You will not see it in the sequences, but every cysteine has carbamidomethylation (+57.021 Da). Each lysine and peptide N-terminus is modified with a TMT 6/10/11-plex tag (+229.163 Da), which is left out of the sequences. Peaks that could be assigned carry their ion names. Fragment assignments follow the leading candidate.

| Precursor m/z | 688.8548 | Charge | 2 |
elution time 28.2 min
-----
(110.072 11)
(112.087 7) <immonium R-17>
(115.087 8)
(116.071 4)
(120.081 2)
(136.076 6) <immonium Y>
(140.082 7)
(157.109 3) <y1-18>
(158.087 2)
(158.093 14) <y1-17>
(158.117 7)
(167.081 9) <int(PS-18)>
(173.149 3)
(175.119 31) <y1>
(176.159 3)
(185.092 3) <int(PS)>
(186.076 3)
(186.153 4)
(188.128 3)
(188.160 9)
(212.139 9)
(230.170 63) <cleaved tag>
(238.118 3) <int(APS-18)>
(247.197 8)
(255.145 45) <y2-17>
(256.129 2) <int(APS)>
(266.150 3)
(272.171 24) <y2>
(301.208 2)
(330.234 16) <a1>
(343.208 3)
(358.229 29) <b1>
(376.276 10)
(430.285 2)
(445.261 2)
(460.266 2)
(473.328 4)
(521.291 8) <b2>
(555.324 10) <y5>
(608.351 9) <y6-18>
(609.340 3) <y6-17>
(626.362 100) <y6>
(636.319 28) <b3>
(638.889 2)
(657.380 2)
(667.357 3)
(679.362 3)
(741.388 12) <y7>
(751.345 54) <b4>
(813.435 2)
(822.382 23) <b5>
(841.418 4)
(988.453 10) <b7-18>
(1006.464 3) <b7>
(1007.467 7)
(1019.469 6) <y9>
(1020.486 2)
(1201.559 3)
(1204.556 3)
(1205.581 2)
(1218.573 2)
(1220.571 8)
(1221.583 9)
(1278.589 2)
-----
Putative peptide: QYDDAPSVPR (very strong)
Elemental formula: C57[13C]4H94N15[15N]O20
Calculated mass: 1375.6935 Da
Protein match: Junctional cadherin 5-associated protein (Jcad, Q5DTX6)
Protein positions: 472-481
Species: Mus musculus
Measured neutral mass: 1375.695 Da
Stretches of unproven order: P6-S7

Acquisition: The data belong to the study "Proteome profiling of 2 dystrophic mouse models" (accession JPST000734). organism=Mus musculus. Conditions of this sample: strain: C57BL/6 background; material: tibialis anterior muscle; health: mixed: healthy and Duchenne muscular dystrophy models; time: 80 weeks of age; multiplexed genotypes: wild type, mdx, mdx52 (3 mice each); fraction: IEF fraction 26. Digestion enzyme: trypsin. Instrument used: Q Exactive. Fragmentation used: HCD.